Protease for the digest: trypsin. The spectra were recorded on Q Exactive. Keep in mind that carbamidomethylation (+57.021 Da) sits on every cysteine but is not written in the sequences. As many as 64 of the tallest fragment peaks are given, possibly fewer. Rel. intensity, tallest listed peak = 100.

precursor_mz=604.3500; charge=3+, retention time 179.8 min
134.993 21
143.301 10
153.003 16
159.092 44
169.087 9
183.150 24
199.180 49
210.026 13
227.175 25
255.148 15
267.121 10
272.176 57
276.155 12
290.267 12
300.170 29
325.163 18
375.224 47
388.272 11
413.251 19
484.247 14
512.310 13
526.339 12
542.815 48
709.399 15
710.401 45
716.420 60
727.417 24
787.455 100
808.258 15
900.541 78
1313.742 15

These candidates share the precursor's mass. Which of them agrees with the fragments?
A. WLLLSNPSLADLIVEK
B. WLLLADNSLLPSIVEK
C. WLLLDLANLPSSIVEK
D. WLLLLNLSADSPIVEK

A

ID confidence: almost certain, 99%
Assignments: {"W immonium": 159.092, "internal LL-CO": 199.180, "internal LL": 227.175, "a2": 272.176, "y2": 276.155, "b2": 300.170, "y3": 375.224, "b3": 413.251, "b4": 526.339, "y10²⁺": 542.815, "b6-H2O": 709.399, "y6": 716.420, "b6": 727.417, "y7": 787.455, "y8": 900.541}